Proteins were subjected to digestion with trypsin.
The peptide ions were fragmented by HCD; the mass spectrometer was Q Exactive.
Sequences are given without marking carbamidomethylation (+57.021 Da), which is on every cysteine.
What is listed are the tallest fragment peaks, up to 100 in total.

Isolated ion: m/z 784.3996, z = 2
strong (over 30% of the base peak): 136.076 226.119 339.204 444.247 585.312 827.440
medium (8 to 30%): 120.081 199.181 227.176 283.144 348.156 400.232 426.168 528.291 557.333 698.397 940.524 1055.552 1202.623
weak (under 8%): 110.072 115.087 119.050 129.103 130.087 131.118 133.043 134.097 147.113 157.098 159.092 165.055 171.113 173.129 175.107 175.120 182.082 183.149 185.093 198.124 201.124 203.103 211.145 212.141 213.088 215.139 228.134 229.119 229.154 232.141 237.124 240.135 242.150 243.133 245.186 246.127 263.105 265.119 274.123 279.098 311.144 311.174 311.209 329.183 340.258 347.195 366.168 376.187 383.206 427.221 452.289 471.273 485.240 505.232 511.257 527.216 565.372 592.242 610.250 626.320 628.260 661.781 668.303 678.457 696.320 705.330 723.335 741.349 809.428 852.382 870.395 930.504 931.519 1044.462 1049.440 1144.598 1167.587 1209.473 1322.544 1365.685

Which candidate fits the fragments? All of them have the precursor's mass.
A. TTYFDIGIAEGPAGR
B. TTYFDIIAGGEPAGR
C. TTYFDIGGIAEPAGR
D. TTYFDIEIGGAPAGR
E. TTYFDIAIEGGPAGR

TTYFDIEIGGAPAGR, labeled D. Looking at matched b and y ions, we get 12 for A, 12 for B, 12 for C, 17 for D and 12 for E.

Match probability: 99%
Explained peaks: [(120.081, "immonium F"), (136.076, "immonium Y"), (171.113, "internal IG"), (175.107, "a2"), (175.120, "y1"), (185.093, "b2-H2O"), (201.124, "internal DI-CO"), (203.103, "b2"), (215.139, "internal IE-CO"), (226.119, "internal GAP"), (228.134, "internal IGG"), (229.119, "internal DI"), (232.141, "y2"), (237.124, "internal TY-CO"), (240.135, "internal APA"), (243.133, "internal IE"), (263.105, "internal FD"), (265.119, "internal TY"), (348.156, "b3-H2O"), (366.168, "b3"), (376.187, "internal FDI"), (383.206, "y4-NH3"), (400.232, "y4"), (426.168, "internal YFD"), (471.273, "y5"), (505.232, "internal FDIE"), (527.216, "internal TYFD"), (528.291, "y6"), (585.312, "y7"), (610.250, "b5-H2O"), (628.260, "b5"), (698.397, "y8"), (723.335, "b6-H2O"), (741.349, "b6"), (809.428, "y9-H2O"), (827.440, "y9"), (852.382, "b7-H2O"), (870.395, "b7"), (940.524, "y10"), (1055.552, "y11"), (1202.623, "y12"), (1365.685, "y13")]